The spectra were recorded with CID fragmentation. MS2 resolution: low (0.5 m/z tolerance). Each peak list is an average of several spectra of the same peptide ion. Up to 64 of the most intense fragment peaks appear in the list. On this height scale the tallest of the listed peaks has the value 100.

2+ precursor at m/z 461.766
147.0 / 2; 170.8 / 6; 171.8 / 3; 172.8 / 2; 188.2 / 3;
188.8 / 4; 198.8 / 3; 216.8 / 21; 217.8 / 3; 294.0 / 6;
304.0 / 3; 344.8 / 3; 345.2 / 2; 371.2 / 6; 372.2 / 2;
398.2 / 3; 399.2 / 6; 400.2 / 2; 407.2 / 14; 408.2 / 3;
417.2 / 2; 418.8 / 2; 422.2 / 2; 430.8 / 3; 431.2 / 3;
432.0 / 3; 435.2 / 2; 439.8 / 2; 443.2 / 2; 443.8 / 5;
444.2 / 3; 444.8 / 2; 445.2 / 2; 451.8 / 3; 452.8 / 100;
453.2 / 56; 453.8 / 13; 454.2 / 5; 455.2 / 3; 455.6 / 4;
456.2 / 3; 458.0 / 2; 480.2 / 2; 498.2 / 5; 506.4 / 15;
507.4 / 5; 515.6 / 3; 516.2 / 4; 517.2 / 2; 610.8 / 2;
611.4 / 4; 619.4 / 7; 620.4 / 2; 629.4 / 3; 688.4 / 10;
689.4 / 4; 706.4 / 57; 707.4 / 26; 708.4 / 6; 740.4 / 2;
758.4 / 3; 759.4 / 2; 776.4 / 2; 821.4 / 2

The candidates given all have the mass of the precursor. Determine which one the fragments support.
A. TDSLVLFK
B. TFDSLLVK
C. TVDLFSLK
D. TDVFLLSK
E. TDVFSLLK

A = TDSLVLFK. The b and y ions that match come to 13 for A, 3 for B, 4 for C, 7 for D and 6 for E.

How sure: 0.99
Interpreted peaks:
ion	m/z
y1	147.0
b3	304.0
b4-H2O	399.2
b4-H2O+i	400.2
y3	407.2
y3+i	408.2
b4	417.2
prec-H2O(2+)	452.8
b5-H2O	498.2
y4	506.4
y4+i	507.4
b5	516.2
y5	619.4
y5+i	620.4
b6	629.4
y6-H2O	688.4
y6	706.4
y6+i	707.4
b7-H2O	758.4
b7-H2O+i	759.4
b7	776.4
y7	821.4